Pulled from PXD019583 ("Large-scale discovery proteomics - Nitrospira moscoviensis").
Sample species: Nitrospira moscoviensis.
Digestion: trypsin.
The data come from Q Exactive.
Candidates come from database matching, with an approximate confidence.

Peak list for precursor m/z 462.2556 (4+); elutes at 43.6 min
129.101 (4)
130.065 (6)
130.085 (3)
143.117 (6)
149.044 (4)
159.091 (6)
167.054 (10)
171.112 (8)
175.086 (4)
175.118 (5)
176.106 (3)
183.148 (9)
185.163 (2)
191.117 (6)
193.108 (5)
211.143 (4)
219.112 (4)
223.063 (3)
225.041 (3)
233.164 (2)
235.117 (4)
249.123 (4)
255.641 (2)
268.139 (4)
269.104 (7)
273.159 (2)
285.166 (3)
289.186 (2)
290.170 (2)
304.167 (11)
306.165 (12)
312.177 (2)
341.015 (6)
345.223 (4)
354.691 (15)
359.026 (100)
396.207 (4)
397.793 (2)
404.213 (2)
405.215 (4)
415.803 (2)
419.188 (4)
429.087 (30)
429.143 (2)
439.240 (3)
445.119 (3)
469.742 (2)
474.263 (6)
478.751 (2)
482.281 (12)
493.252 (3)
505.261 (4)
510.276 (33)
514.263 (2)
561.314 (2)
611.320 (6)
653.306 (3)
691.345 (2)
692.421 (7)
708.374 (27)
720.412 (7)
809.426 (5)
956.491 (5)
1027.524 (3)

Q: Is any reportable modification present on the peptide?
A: Modifications to report: none.

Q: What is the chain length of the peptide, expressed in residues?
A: 17 amino acid residues.

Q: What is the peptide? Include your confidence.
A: QRPGAPIVAFTPHEGIR - 99%

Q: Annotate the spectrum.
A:
ion	m/z
y1	175.118
b5++	255.641
b2-NH3	268.139
b2	285.166
b6++	304.167
y5++	306.165
y3	345.223
y6++	354.691
y7-H2O++	396.207
y7++	405.215
b4	439.240
y8-H2O++	469.742
y4	474.263
y8++	478.751
a5	482.281
b5-NH3	493.252
y9-H2O++	505.261
b5	510.276
y9++	514.263
y5	611.320
y6-NH3	691.345
a7	692.421
y6	708.374
b7	720.412
y7	809.426
y8	956.491
y9	1027.524

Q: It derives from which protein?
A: Pyruvate kinase (pyk, A0A0K2GJ54), residues 414 to 430.

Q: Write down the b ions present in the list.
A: b2, b4, b5, b6 and b7.

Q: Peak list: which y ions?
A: y1, y3, y4, y5, y6, y7, y8 and y9.